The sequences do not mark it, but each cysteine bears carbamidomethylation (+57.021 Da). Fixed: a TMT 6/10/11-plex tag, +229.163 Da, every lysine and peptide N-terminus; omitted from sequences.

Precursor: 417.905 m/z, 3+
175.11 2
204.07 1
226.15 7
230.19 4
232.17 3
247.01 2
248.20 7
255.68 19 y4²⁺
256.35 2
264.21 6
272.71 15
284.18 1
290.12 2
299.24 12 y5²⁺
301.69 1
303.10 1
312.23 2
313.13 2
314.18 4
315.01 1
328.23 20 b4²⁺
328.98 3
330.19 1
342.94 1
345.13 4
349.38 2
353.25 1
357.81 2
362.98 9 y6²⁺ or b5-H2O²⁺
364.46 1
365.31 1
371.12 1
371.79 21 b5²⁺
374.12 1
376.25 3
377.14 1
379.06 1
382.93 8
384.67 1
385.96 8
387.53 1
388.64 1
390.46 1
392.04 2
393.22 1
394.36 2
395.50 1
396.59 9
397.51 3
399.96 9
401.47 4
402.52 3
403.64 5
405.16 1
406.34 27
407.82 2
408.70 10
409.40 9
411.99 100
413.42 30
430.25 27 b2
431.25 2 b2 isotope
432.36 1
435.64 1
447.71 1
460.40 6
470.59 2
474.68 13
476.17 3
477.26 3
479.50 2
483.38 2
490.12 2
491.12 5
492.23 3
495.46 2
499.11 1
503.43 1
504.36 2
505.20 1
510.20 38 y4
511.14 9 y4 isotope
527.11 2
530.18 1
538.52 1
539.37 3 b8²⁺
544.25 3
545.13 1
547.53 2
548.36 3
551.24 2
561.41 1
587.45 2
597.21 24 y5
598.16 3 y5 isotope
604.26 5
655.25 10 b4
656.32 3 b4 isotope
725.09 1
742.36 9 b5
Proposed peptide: SLPQSPTHR (99%)
Share of listed intensity explained: 34%; Bond coverage: 4 of 8; From protein: Caskin-1 (Caskin1, Q6P9K8); Protein positions: 824-832

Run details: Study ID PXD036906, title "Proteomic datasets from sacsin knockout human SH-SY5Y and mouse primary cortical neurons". Sample source (organism): Mus musculus. The protease here was trypsin. Peptides were fragmented with CID. Fragment masses are of low resolution, good to about 0.5 m/z.